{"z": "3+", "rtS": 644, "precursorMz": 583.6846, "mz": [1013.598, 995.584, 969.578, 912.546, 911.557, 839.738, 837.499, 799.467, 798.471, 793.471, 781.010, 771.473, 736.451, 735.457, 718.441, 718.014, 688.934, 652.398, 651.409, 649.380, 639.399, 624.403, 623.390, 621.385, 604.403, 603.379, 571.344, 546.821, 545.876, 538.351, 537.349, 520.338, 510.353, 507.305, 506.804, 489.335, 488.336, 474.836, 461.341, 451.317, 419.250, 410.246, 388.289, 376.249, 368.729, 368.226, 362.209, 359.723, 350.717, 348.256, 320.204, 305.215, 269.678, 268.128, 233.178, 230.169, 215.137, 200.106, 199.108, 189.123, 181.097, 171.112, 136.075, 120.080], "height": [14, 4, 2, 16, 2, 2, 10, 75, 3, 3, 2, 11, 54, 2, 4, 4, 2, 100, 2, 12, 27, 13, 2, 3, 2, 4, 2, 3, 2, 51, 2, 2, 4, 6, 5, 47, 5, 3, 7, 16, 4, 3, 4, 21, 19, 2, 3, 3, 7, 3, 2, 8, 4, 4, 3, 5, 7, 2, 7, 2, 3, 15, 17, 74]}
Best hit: [TMTpro]-ALYFITPTSK[TMTpro], 0.99
Mods: a TMTpro tag on the N-terminus and a TMTpro tag on K10; Theoretical neutral mass: 1748.0370 Da; Mass error: -2.8 ppm; Intensity explained: 86%; Backbone bonds with an ion: 9 of 9; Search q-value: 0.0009; Protein: Syntaxin-binding protein 3 (STXBP3, O00186); Position in protein: 77-86; Protein's organism: Homo sapiens; Measured neutral mass: 1748.032 Da; Order not shown by the fragments: none
Assignments: {"120.080": "immonium F", "136.075": "immonium Y", "171.112": "int. TP-CO", "181.097": "int. TP-H2O", "199.108": "int. TP", "215.137": "int. IT", "269.678": "y2 2+", "305.215": "whole tag", "320.204": "y3 2+", "348.256": "a1", "359.723": "y4-H2O 2+", "362.209": "int. FIT", "368.729": "y4 2+", "376.249": "b1", "410.246": "y5-H2O 2+", "419.250": "y5 2+", "451.317": "y1", "461.341": "a2", "489.335": "b2", "520.338": "y2-H2O", "538.351": "y2", "621.385": "y3-H2O", "624.403": "a3", "639.399": "y3", "652.398": "b3", "718.441": "y4-H2O", "736.451": "y4", "771.473": "a4", "799.467": "b4", "837.499": "y5", "912.546": "b5", "995.584": "b6-H2O", "1013.598": "b6"}

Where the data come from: Species sampled: Homo sapiens. Proteolytic enzyme: trypsin. Run on Orbitrap Astral, fragmented with HCD.